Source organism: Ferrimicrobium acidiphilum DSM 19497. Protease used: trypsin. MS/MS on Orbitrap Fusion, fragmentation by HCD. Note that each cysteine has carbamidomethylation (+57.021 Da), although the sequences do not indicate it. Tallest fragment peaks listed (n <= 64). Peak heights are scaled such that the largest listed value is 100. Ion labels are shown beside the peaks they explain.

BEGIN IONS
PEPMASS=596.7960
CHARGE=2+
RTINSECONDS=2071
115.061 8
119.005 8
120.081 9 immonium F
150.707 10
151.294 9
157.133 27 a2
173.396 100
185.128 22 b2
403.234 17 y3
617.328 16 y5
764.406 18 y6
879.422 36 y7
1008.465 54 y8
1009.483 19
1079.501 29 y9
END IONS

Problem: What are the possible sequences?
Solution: IAEDFDVEVR
ID confidence: 0.99
Alternatives: nothing close